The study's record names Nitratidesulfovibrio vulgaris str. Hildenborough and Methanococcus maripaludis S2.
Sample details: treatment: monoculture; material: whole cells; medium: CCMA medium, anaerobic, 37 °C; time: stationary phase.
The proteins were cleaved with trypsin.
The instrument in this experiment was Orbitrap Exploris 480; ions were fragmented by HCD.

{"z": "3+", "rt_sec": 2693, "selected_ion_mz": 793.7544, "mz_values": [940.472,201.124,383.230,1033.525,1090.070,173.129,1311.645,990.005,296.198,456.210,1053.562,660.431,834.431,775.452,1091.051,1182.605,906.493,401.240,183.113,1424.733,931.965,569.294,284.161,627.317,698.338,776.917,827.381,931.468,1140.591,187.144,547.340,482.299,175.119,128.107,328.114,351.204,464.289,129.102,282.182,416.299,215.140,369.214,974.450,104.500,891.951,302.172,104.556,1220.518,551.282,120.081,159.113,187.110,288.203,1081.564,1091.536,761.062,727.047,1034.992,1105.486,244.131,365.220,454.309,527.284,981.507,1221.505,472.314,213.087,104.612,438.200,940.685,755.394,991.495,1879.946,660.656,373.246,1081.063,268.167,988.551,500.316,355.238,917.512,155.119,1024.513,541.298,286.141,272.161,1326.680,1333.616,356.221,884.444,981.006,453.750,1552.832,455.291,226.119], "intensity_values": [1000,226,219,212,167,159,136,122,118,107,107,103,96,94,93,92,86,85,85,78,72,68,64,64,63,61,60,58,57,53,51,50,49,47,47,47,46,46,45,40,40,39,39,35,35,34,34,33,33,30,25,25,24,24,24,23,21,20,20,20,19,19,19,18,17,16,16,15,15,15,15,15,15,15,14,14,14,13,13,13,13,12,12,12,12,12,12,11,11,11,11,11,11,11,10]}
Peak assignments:
- y15^2+, 940.472
- b2, 201.124
- b4-H2O, 383.230
- y17^2+, 1033.525
- y18^2+, 1090.070
- a2, 173.129
- y10, 1311.645
- y16^2+, 990.005
- b3-H2O, 296.198
- PDDK internal, 456.210
- y8, 1053.562
- y5, 660.431
- y13^2+, 834.431
- y6, 775.452
- y9, 1182.605
- y7, 906.493
- b4, 401.240
- b2-H2O, 183.113
- y11, 1424.733
- y15-NH3^2+, 931.965
- PDDKL internal, 569.294
- SVP internal, 284.161
- PDDKLE internal, 698.338
- y12^2+, 776.917
- y15-H2O^2+, 931.468
- y19^2+, 1140.591
- TL-CO internal, 187.144
- y4, 547.340
- b5-H2O, 482.299
- y1, 175.119
- PDD internal, 328.114
- y3, 416.299
- TL internal, 215.140
- y14^2+, 891.951
- TLS internal, 302.172
- imm F, 120.081
- SV-CO internal, 159.113
- SV internal, 187.110
- y2, 288.203
- y18-H2O^2+ 13C, 1081.564
- y18^3+, 727.047
- DK internal, 244.131
- y8^2+, 527.284
- y16-H2O^2+ 13C, 981.507
- PD internal, 213.087
- y15, 1879.946
- a4, 373.246
- y18-H2O^2+, 1081.063
- y17-H2O^2+, 1024.513
- b12, 1326.680
- y16-H2O^2+, 981.006
- y7^2+, 453.750
- y12, 1552.832
Peptide candidates: {"VTLSVPDDKLEEFMDLMKIR": "99%"}
Modifications: none
Elemental formula: C105H175N25O33S2
Calculated monoisotopic mass: 2378.2226 Da
Bonds covered: 19 of 19
Protein: Phosphoribosylformylglycinamidine synthase subunit PurL (purL, Q6M0T9)
Protein positions: 555-574
Organism: Methanococcus maripaludis
Neutral mass: 2378.241 Da
Order not fixed by the main ion series: none